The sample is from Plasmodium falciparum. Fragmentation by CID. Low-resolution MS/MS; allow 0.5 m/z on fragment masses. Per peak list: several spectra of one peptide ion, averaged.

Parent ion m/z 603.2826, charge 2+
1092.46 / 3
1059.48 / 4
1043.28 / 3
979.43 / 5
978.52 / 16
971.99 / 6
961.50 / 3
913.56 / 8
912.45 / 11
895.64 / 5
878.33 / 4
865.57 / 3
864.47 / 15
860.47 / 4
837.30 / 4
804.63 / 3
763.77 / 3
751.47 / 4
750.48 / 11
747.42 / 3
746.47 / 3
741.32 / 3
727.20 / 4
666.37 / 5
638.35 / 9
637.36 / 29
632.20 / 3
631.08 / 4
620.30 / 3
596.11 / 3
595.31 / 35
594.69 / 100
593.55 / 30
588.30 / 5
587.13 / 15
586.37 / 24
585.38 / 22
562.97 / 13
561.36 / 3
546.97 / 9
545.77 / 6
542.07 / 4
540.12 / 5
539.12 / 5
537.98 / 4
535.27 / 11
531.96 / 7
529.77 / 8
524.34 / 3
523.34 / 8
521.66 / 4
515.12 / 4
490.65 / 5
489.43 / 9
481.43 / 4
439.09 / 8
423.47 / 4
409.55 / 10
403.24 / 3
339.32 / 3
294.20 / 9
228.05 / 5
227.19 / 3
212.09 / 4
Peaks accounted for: [(294.20, "y2 +M(+15.99)K"), (523.34, "y4 +ND"), (637.36, "y5 +N"), (750.48, "y6 +I"), (864.47, "y7 +N"), (978.52, "y8 +N"), (1092.46, "y9 +N"), (546.97, "y9²⁺"), (912.45, "b8"), (1059.48, "b9 +M(+15.99)"), (620.30, "y5-NH3"), (961.50, "y8-NH3"), (666.37, "b6-NH3"), (594.69, "precursor-H2O²⁺"), (524.34, "y4 M+1"), (638.35, "y5 M+1"), (751.47, "y6 M+1"), (865.57, "y7 M+1"), (913.56, "b8 M+1"), (979.43, "y8 M+1")]
Best hit: INNNINNDM(+15.99)K
Confidence: 99%
Other contenders: none
Mods: oxidation on M9
Elemental formula: C47H80N16O19S
Bonds covered: 8 of 9
Stretches of unproven order: N7-D8